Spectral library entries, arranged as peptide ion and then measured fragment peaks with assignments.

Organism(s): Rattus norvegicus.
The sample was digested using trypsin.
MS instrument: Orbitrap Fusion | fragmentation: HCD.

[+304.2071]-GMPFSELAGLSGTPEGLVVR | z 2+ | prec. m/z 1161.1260
120.081,0.03 = immonium F
173.501,0.14
175.119,0.28 = y1+
179.170,0.03
217.133,0.06
227.103,0.05 = PE internal
230.170,0.21
232.177,0.04
233.180,0.10
257.161,0.06 = y2-NH3+
270.181,0.03 = GLV internal
274.188,0.05 = y2+
284.124,0.10 = PEG internal
305.214,0.19 = intact tag
332.160,0.04 = PFS internal
334.241,0.04 = a1+
361.232,0.05
362.236,0.82 = b1+
369.213,0.08
373.256,0.05 = y3+
397.208,0.08 = PEGL internal
417.278,0.04
420.242,0.04
451.320,0.12
461.203,0.06 = PFSE internal
464.279,0.03
465.281,0.54 = a2+
468.234,0.03
468.281,0.05
486.340,0.04 = y4+
492.273,0.05
493.276,1.00 = b2+
496.276,0.07 = PEGLV internal
533.782,0.04
543.361,0.48 = y5+
569.300,0.04
706.369,0.03
709.402,0.12 = a4+
737.397,0.13 = b4+
752.430,0.05 = y7-NH3+
769.457,0.31 = y7+
796.434,0.04 = a5+
806.421,0.03 = b5-H2O+
824.429,0.08 = b5+
852.492,0.03 = y8-H2O+
870.504,0.04 = y8+
925.476,0.07 = a6+
927.525,0.14 = y9+
935.460,0.04 = b6-H2O+
953.472,0.27 = b6+
1014.558,0.25 = y10+
1066.555,0.15 = b7+
1127.641,0.07 = y11+
1137.593,0.09 = b8+
1152.124,0.04 = precursor-H2O++
1184.662,0.29 = y12+
1194.615,0.10 = b9+
1255.701,0.29 = y13+
1307.699,0.05 = b10+
1368.784,0.19 = y14+
1497.826,0.10 = y15+
1584.856,0.11 = y16+
1828.981,0.24 = y18+
1960.019,0.03 = y19+
P(correct): 0.99

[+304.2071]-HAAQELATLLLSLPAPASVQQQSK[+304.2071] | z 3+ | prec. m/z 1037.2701
141.102,0.02 = PA-CO internal
169.097,0.03 = PA internal
173.498,0.03
173.503,0.01
199.181,0.01
215.139,0.01 = TL internal
230.170,0.03
238.119,0.01 = PAS-H2O internal
256.129,0.02 = PAS internal
268.166,0.02
296.197,0.02
305.215,0.03 = intact tag
327.203,0.02
337.187,0.03 = PAPA internal
348.257,0.01
355.198,0.01 = PASV internal
356.707,0.06 = b4++
388.288,0.02
407.231,0.03
418.299,0.01
421.228,0.30 = b5++
442.274,0.03 = b1+
451.320,0.08 = y1+
463.772,0.05
477.269,0.02
477.770,0.31 = b6++
483.256,0.02 = PASVQ internal
513.289,0.29 = b7++
513.310,0.02 = b2+
538.352,0.08 = y2+
541.799,0.04
545.801,0.01
549.815,0.01
554.306,0.05
554.807,1.00
563.813,0.22 = b8++
584.347,0.05 = b3+
597.352,0.05
606.357,0.02
611.349,0.21 = b9-H2O++
620.354,0.04 = b9++
638.862,0.03 = y9++
639.364,0.04 = y9++ isotope
649.384,0.01 = y3-NH3+
666.411,0.05 = y3+
676.896,0.03 = b10++
712.406,0.04 = b4+
722.909,0.02 = y11++
767.949,0.02 = b12-H2O++
777.443,0.02 = y4-NH3+
794.470,0.05 = y4+
841.449,0.03 = b5+
905.502,0.02 = y5-NH3+
922.528,0.04 = y5+
954.533,0.04 = b6+
1021.596,0.02 = y6+
1025.569,0.04 = b7+
1108.618,0.04 = y7+
1126.617,0.02 = b8+
1221.689,0.02 = b9-H2O+
1239.700,0.02 = b9+
1276.718,0.08 = y9+
1353.787,0.02
1444.807,0.11 = y11+
P(correct): 0.99

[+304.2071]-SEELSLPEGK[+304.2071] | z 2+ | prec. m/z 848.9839
173.498,0.06
173.503,0.04
174.153,0.01
175.119,0.02
179.169,0.02
227.102,0.01 = PE internal
230.170,0.18
232.177,0.03
233.180,0.06
248.194,0.01
259.092,0.02 = EE internal
305.214,0.11 = intact tag
364.252,0.03 = a1+
388.288,0.04
392.246,0.11 = b1+
430.230,0.02
441.199,0.01
451.320,0.09 = y1+
493.294,0.03 = a2+
502.264,0.01
505.274,0.03
508.341,0.31 = y2+
521.289,0.10 = b2+
573.301,0.03
574.300,0.04
577.311,0.02
579.319,0.03
619.372,0.01 = y3-H2O+
622.336,0.07 = a3+
637.383,0.04 = y3+
647.367,0.01
650.331,0.32 = b3+
665.343,0.01
698.415,0.03
716.427,0.03 = y4-H2O+
733.435,0.04
734.436,1.00 = y4+
763.415,0.30 = b4+
818.473,0.07
820.435,0.02
822.452,0.05
832.437,0.20 = b5-H2O+
839.981,0.01 = precursor-H2O++
879.437,0.01
917.528,0.03 = y6-NH3+
934.552,0.11 = y6+
935.539,0.08 = a6+
945.521,0.27 = b6-H2O+
963.531,0.26 = b6+
966.475,0.01
1032.569,0.03
1047.636,0.06 = y7+
1158.668,0.01 = y8-H2O+
1176.681,0.02 = y8+
1189.627,0.04 = b8+
1392.761,0.02
1518.813,0.01
1522.829,0.01
1524.827,0.02
1535.824,0.04
1536.825,0.07
1539.834,0.04
1540.834,0.05
1541.841,0.11
P(correct): 0.99

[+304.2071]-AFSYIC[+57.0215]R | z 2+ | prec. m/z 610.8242
120.081,0.13 = immonium F
136.076,0.46 = immonium Y
158.092,0.15 = y1-NH3+
173.499,0.22
175.119,0.73 = y1+
203.060,0.07
221.103,0.05
230.170,0.18
233.180,0.12
244.140,0.05
251.150,0.05
274.122,0.07
275.117,0.07
305.214,0.17 = intact tag
318.123,0.45 = y2-NH3+
323.225,0.10
335.150,0.14 = y2+
348.257,0.11 = a1+
376.252,0.20 = b1+
380.161,0.11 = FSY-H2O internal
386.699,0.34
398.171,0.07 = FSY internal
419.257,0.11
431.207,0.13 = y3-NH3+
442.273,0.06
448.234,0.07 = y3+
451.320,0.18
523.320,0.14 = b2+
524.330,0.10
538.331,0.07
538.352,0.09
565.320,0.09
566.326,0.31
582.357,0.06 = a3+
592.341,0.15 = b3-H2O+
594.270,0.09 = y4-NH3+
653.379,0.05
698.329,0.08 = y5+
724.416,0.13
729.388,0.19
745.420,0.15 = a4+
755.405,0.15 = b4-H2O+
773.415,0.42 = b4+
829.453,0.05
837.500,0.05
845.397,0.13 = y6+
857.447,0.26
886.499,0.09 = b5+
968.495,0.07
988.468,0.06
991.479,0.07
1041.497,0.05
1042.480,0.22
1045.491,0.09
1048.499,0.11
1059.506,1.00
1062.515,0.42
1063.517,0.70
1065.525,0.44
1066.524,0.60
1088.502,0.06
1090.508,0.06
1091.513,0.07
1093.519,0.05
P(correct): 0.95

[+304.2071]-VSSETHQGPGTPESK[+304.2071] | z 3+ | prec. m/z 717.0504
173.498,0.12
175.119,0.10
230.170,0.17
233.180,0.08
238.118,0.06
239.114,0.05 = TH internal
265.156,0.08
266.125,0.09 = HQ internal
266.159,0.12
267.162,0.32
305.214,0.14 = intact tag
312.178,0.11
321.209,0.06
335.225,0.14
376.251,0.06
376.288,0.08 = a1+
382.727,0.10 = y4++
404.283,0.20 = b1+
418.254,0.08
451.238,0.06
451.320,0.24 = y1+
459.254,0.14
464.246,0.10 = b6-H2O++
473.251,0.22 = b6++
481.764,0.40
491.315,0.07 = b2+
510.288,0.05 = y7++
523.283,0.06
531.339,0.10
533.314,0.10
533.816,0.33
534.845,0.13
535.346,0.39
537.281,0.41 = b7++
538.351,0.32 = y2+
556.785,0.06 = b8-H2O++
565.791,0.28 = b8++
578.346,0.07 = b3+
610.352,0.20
642.829,0.08 = b10++
653.376,0.06
667.393,0.11 = y3+
669.338,0.05
679.394,0.06 = a4+
684.347,0.14 = b11-H2O++
707.389,0.34 = b4+
709.378,0.07
711.379,0.09 = precursor-NH3+++
764.411,0.06
764.447,1.00 = y4+
780.367,0.07
780.441,0.07 = a5+
790.426,0.19 = b5-H2O+
808.436,0.58 = b5+
813.412,0.06
865.494,0.08 = y5+
879.438,0.06
912.558,0.07
917.500,0.10 = a6+
922.516,0.07 = y6+
927.483,0.07 = b6-H2O+
945.496,0.15 = b6+
1019.568,0.15 = y7+
1076.589,0.26 = y8+
P(correct): 0.99